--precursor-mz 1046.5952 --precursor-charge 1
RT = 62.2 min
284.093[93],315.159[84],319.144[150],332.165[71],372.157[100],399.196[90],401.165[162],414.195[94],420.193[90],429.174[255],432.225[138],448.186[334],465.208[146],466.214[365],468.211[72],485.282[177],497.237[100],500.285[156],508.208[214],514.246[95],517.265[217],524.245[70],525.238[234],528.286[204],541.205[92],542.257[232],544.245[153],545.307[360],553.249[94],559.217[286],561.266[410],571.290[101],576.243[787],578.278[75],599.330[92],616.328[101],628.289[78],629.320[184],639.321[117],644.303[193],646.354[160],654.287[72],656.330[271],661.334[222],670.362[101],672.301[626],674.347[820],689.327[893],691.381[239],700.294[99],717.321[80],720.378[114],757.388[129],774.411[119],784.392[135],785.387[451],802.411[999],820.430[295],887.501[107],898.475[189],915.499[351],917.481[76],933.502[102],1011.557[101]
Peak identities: y5 = 616.328, y7 +FG = 820.430, y8 +I = 933.502, b5 = 545.307, b6 +E = 674.347, b7 +Q = 802.411, b8 +I = 915.499, b5-17 = 528.286, b6-18 = 656.330, b7-18 = 784.392, b7-17 = 785.387, b8-17 = 898.475, a6 = 646.354, a7 = 774.411, a8 = 887.501, internal FGN = 319.144, internal NEQ = 372.157, internal GNEQ = 429.174, internal IFGN = 432.225, internal FGNE = 448.186
Assignment: IIFGNEQII
Confidence: 0.99
Modifications: none
Chemical formula: C49H79N11O14
Monoisotopic mass: 1045.5808 Da
Explained intensity: 41%
Bond coverage: 7 of 8
Measured neutral mass: 1045.588 Da
Order not shown by the fragments: F3-G4

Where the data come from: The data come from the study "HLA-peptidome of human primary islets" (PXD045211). The sample under study is from Homo sapiens. Experimental condition: material: pancreatic islets; clinical group: non-diabetic donor; treatment: none (untreated); extract: HLA class I-bound peptides (W6/32 immunoprecipitation). Digestion: none; peptides measured without protease treatment. MS used: timsTOF SCP.